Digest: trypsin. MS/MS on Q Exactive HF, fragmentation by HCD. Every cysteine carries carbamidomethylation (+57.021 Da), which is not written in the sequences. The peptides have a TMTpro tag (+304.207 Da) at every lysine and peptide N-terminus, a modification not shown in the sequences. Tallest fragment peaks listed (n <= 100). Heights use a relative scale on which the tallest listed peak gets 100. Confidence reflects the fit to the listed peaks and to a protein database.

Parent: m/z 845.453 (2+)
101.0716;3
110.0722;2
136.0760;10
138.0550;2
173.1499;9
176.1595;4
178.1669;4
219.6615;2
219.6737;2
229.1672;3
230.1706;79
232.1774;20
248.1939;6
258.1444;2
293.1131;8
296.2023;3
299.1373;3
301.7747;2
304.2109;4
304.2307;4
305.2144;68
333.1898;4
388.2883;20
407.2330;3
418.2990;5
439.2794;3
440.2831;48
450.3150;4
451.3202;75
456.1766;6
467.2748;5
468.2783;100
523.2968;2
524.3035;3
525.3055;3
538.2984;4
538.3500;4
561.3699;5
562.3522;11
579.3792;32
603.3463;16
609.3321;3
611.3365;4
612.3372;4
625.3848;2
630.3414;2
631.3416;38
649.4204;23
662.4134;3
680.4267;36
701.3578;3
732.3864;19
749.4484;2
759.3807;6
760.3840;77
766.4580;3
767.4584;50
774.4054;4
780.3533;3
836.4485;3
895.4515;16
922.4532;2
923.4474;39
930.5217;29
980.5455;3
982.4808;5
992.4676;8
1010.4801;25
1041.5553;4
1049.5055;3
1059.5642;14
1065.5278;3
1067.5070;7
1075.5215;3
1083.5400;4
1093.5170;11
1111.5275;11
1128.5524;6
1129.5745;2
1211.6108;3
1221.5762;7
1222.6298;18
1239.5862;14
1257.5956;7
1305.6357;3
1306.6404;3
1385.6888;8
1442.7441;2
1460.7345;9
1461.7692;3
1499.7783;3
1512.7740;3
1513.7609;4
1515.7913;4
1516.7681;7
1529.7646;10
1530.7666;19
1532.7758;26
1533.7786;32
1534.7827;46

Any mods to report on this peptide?
Nope.

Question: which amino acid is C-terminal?
Lysine [K].

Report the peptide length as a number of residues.
8 amino acid residues.

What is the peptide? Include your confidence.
{"YYEYSTQK": "99%"}

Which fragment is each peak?
451.32 = y1 | 579.38 = y2 | 680.43 = y3 | 767.46 = y4 | 930.52 = y5 | 1059.56 = y6 | 1222.63 = y7 | 468.28 = b1 | 631.34 = b2 | 760.38 = b3 | 923.45 = b4 | 1010.48 = b5 | 1111.53 = b6 | 1239.59 = b7 | 561.37 = y2-H2O | 562.35 = y2-NH3 | 662.41 = y3-H2O | 749.45 = y4-H2O | 1041.56 = y6-H2O | 992.47 = b5-H2O | 1093.52 = b6-H2O | 1221.58 = b7-H2O | 440.28 = a1 | 603.35 = a2 | 732.39 = a3 | 895.45 = a4 | 982.48 = a5 | 1083.54 = a6 | 836.45 = precursor-H2O 2+ | 293.11 = internal YE | 456.18 = internal YEY | 101.07 = imm(Q) | 136.08 = imm(Y) | 305.21 = intact tag

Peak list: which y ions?
y1, y2, y3, y4, y5, y6 and y7.